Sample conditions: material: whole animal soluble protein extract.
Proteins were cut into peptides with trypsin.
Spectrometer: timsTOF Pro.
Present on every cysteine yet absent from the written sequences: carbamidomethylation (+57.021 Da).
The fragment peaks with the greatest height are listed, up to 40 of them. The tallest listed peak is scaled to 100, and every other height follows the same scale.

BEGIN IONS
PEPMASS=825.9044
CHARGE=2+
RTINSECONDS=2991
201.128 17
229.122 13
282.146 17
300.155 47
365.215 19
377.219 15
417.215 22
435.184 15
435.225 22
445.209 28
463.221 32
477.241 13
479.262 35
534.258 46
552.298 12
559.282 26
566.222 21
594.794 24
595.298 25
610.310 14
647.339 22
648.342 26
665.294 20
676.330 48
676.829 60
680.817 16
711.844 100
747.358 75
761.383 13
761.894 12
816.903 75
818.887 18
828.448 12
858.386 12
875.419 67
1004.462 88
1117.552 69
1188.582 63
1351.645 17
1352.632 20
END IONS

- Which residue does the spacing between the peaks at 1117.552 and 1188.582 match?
  The difference is 71.030, which corresponds to alanine (A), residue mass 71.037.

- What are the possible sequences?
  EVAYAIEQHMNAFK (high)

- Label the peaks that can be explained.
  b2 (229.122) | b3-H2O (282.146) | b3 (300.155) | y3 (365.215) | a4 (435.225) | b4-H2O (445.209) | b4 (463.221) | y4 (479.262) | b5 (534.258) | y9^2 (559.282) | y10^2 (594.794) | y10^2 isotope (595.298) | y5 (610.310) | b6 (647.339) | y11^2 (676.330) | y11^2 isotope (676.829) | y12^2 (711.844) | y6 (747.358) | y13^2 (761.383) | parent-H2O^2 (816.903) | y7-NH3 (858.386) | y7 (875.419) | y8 (1004.462) | y9 (1117.552) | y10 (1188.582) | y11 (1351.645)

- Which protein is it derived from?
  Thioredoxin domain-containing protein (EDS130_LOCUS25692, A0A813Z891, Adineta ricciae), residues 256 to 269 (not unique: other genes encoding it, 6).

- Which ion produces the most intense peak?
  m/z 711.844 is due to y12^2, that is, the last 12 residues (AYAIEQHMNAFK), charge 2+.

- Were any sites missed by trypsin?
  None present.

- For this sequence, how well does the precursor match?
  From the calculated m/z, 825.9009, an error of +4.3 ppm follows.